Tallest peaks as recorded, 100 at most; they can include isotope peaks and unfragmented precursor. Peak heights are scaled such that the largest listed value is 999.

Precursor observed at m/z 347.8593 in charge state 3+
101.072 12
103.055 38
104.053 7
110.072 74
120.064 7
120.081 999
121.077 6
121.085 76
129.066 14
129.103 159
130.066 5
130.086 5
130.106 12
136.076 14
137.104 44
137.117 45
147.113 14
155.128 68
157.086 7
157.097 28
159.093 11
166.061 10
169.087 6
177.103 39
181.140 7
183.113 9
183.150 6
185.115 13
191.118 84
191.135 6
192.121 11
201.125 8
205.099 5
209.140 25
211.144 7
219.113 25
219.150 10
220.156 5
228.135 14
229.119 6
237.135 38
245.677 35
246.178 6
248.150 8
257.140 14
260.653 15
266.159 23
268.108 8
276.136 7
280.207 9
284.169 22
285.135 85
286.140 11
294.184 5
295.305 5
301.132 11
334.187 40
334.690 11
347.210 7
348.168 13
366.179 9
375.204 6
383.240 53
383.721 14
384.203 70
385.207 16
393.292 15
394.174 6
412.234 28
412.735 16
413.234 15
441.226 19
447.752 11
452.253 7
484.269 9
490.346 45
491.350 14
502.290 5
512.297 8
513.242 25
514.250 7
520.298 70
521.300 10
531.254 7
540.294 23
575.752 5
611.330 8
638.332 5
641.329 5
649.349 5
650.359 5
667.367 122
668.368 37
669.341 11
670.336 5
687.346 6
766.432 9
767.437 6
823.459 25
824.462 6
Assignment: FAGVFHVEK(+8)
Confidence in the match: firm, 99%
Modified residues: a heavy SILAC label on K9
Explained intensity: 81%
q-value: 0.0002
Protein: CD44 antigen (CD44, P16070)
Position in protein: 30-38
Measured neutral mass: 1040.556 Da
Order not shown by the fragments: none
Fragment assignments: {"101.072": "int AG-CO", "110.072": "immonium H", "120.081": "immonium F", "121.085": "immonium F M+1", "129.066": "int AG", "129.103": "int GV-CO", "130.106": "int GV-CO M+1", "137.117": "y1-H2O", "155.128": "y1", "157.097": "int GV", "191.118": "a2", "192.121": "a2 M+1", "201.125": "int VE-CO", "209.140": "int HV-CO", "219.113": "b2", "228.135": "int AGV", "229.119": "int VE", "237.135": "int HV", "257.140": "int FH-CO", "260.653": "y4^2", "266.159": "y2-H2O", "276.136": "b3", "284.169": "y2", "285.135": "int FH", "286.140": "int FH M+1", "334.187": "y5^2", "334.690": "y5^2 M+1", "347.210": "a4", "348.168": "int HVE-H2O", "366.179": "int HVE", "375.204": "b4", "383.240": "y3", "383.721": "y6^2", "384.203": "int VFH", "385.207": "int VFH M+1", "412.234": "y7^2", "412.735": "y7^2 M+1", "413.234": "y7^2 M+2", "441.226": "int GVFH", "447.752": "y8^2", "502.290": "y4-H2O", "520.298": "y4", "521.300": "y4 M+1", "667.367": "y5", "668.368": "y5 M+1", "766.432": "y6", "767.437": "y6 M+1", "823.459": "y7", "824.462": "y7 M+1"}

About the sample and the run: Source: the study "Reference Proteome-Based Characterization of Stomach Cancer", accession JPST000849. The sample is from Homo sapiens. Experimental condition: strain: SNU-16; material: cells; health: stomach cancer; fraction: fraction 6. Digest: trypsin. Instrument used: Q Exactive. Fragmentation used: HCD.